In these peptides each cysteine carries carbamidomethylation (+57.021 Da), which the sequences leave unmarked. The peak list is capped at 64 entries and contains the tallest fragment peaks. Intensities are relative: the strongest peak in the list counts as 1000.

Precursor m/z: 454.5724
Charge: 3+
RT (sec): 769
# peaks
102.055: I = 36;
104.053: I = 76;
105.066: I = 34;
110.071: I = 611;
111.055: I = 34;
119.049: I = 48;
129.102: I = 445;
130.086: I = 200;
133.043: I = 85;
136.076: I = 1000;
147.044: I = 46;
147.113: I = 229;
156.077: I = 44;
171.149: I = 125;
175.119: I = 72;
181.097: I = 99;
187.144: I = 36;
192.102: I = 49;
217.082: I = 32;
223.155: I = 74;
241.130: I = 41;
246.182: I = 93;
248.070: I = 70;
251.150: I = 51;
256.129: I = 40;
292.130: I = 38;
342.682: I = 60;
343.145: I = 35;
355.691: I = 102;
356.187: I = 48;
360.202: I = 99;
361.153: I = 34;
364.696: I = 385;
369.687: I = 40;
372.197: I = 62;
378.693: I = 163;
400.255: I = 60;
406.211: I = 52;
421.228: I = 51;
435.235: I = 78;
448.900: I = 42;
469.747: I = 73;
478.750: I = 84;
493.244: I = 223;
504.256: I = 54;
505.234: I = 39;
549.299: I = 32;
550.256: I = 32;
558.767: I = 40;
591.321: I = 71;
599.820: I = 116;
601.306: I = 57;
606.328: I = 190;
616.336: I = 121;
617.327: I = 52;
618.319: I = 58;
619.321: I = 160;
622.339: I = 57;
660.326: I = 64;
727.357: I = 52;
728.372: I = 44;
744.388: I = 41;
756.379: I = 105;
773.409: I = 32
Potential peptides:
#1 YTRPTHLSCVK, 0.99
Mods: only the fixed ones
Formula: C59H96N18O17S
Theoretical neutral mass: 1360.6922 Da
Neutral mass: 1360.695 Da
Residues the ladder does not order: R3-T5
Interpreted peaks: 110.071 = imm H; 129.102 = y1-H2O; 130.086 = y1-NH3; 133.043 = imm C(cam); 136.076 = imm Y; 147.113 = y1; 223.155 = internal HL-CO; 246.182 = y2; 248.070 = internal SC; 251.150 = internal HL; 343.145 = internal LSC-H2O; 361.153 = internal LSC; 369.687 = b6-H2O 2+; 372.197 = y6 2+; 378.693 = b6 2+; 406.211 = y3; 435.235 = b7 2+; 448.900 = precursor-NH3 3+; 469.747 = b8-H2O 2+; 478.750 = b8 2+; 493.244 = y4; 549.299 = y9 2+; 550.256 = b9-NH3 2+; 558.767 = b9 2+; 591.321 = a5; 599.820 = y10 2+; 601.306 = b5-H2O; 606.328 = y5; 619.321 = b5; 756.379 = b6

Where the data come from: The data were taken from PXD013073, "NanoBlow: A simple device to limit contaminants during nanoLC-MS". The sample was obtained from Mus musculus. Experimental condition: material: brain tryptic digest; dose: 500 ng peptide injected. Digestion of the proteins employed trypsin. Note that the data were acquired on Q Exactive with HCD fragmentation.